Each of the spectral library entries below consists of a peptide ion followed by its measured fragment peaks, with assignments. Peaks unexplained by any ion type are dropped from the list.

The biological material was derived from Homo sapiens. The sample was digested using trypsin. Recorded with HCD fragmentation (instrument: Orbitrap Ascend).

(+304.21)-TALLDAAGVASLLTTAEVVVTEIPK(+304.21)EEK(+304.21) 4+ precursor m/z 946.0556
BEGIN PEAKS
1681.01 1132 y9
1581.93 1936 y8
1351.85 1404 y6
1238.76 8931 y5
1187.69 1138 b10
1116.66 2622 b9
1090.64 1029 y14²⁺
1017.59 5537 b8
1004.60 2391 y12²⁺
960.57 2681 b7
940.07 1184 y11²⁺
890.54 3911 y10²⁺
889.53 2206 b6
841.51 3472 y9²⁺ 13C
841.00 2708 y9²⁺
818.49 3091 b5
791.97 3291 y8²⁺ 13C
791.47 2344 y8²⁺
741.45 1812 y7²⁺ 13C
740.95 1201 y7²⁺
703.47 1453 b4
676.43 2327 y6²⁺
619.88 10000 y5²⁺
590.39 3164 b3
477.30 1029 b2
451.32 1929 y1
END PEAKS
Certainty: 99%

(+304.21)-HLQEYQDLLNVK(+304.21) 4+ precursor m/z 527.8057
BEGIN PEAKS
975.52 1165 b5
812.46 1013 b4
683.42 934 b3
664.43 1605 y3
647.41 887 y3-NH3
609.81 10000 b7²⁺
555.36 1333 b2
552.80 745 b6²⁺ 13C
552.30 649 b6²⁺
550.39 1660 y2
488.27 1031 b5²⁺
451.32 7310 y1
442.27 1155 b1
407.15 672 int(YQD)
406.73 2419 b4²⁺
342.21 549 b3²⁺
END PEAKS
Certainty: 99%